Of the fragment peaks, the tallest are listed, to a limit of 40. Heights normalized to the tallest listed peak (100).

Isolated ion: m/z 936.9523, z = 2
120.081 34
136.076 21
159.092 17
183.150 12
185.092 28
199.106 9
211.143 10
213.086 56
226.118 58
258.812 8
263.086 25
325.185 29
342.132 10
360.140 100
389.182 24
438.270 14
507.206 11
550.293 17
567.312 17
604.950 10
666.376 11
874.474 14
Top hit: GPAPLNLEVPQYSFPDE, 90%
Molecular formula: C86H125N19O28; Theoretical neutral mass: 1871.8941 Da; Explained intensity: 92%; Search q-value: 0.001; Stretches of unproven order: G1-A3, P4-N6, L7-S13, D16-E17
Fragment matches:
ion	m/z
imm(F)	120.08
imm(Y)	136.08
int(PL-CO)	183.15
int(PD-CO)	185.09
int(PL)	211.14
int(PD)	213.09
b3	226.12
y2	263.09
int(PLN)	325.19
y3-H2O	342.13
y3	360.14
int(PQY)	389.18
int(PLNL)	438.27
y4	507.21
b6	550.29
int(PLNLE)	567.31
int(PLNLEV)	666.38
b9-NH3	874.47

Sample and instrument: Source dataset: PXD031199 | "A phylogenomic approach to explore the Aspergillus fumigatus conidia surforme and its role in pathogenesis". The sample: material: conidial surface peptides (trypsin shaving); medium: potato dextrose agar. For digestion, trypsin was used. These spectra were measured on Q Exactive HF.